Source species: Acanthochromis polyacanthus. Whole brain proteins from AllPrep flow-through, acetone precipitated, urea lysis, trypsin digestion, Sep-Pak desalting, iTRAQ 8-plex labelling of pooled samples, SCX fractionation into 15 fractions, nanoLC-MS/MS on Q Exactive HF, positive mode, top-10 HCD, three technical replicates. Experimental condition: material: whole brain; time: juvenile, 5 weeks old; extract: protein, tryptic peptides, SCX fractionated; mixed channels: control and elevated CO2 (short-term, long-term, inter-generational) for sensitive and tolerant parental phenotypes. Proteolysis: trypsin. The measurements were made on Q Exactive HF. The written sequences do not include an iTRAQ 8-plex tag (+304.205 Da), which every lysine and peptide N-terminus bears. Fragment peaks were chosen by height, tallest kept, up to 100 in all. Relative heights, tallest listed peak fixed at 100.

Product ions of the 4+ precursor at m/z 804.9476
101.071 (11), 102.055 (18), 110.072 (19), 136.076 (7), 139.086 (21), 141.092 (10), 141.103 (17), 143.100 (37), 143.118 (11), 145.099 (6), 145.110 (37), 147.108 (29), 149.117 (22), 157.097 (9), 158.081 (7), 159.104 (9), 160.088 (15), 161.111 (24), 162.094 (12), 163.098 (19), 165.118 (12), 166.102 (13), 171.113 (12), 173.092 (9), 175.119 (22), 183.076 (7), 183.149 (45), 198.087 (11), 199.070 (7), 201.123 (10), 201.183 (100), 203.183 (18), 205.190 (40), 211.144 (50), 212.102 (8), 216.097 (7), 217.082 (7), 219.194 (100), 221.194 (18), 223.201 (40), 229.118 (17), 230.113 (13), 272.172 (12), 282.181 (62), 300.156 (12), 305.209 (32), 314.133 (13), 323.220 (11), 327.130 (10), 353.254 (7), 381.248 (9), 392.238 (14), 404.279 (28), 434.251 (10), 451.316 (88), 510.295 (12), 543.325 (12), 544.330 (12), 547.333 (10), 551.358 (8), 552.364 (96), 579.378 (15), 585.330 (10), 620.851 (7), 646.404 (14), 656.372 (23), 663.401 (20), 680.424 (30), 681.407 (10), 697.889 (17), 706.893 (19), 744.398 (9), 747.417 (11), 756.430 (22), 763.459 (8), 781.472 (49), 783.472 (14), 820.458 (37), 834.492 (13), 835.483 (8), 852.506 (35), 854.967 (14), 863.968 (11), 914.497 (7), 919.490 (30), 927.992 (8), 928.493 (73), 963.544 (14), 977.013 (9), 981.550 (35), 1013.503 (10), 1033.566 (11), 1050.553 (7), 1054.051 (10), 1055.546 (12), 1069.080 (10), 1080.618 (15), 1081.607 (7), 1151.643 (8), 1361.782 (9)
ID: SSKEEAATVQSEPLAVEATQTK (secure, 99%)
Chemical formula: C117[13C]21H234N35[15N]3O48
Theoretical neutral mass: 3215.7653 Da
Matched intensity: 45%
Bonds covered: 18 of 21
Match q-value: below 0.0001
Taxon: Acanthochromis polyacanthus
Neutral mass: 3215.761 Da
Residues the ladder does not order: S2-E5
What each peak is:
101.071	imm Q
102.055	imm E
282.181	PLA internal
300.156	AVE internal
305.209	intact tag
314.133	SEP internal
381.248	PLAV internal
392.238	b_1+
451.316	y_1+
552.364	y_2+
585.330	b_5++
620.851	b_6++
656.372	b_7++
663.401	y_3-NH3+
680.424	y_3+
681.407	y_10++
697.889	b_8-H2O++
706.893	b_8++
747.417	b_9-H2O++
756.430	b_9++
763.459	y_4-H2O+
781.472	y_4+
820.458	b_10++
834.492	y_5-H2O+
835.483	y_5-NH3+
852.506	y_5+
854.967	b_11-H2O++
863.968	b_11++
919.490	b_12-H2O++
928.493	b_12++
963.544	y_6-H2O+
977.013	b_13++
981.550	y_6+
1033.566	b_14++
1069.080	b_15++
1080.618	y_7+
1151.643	y_8+
1361.782	y_10+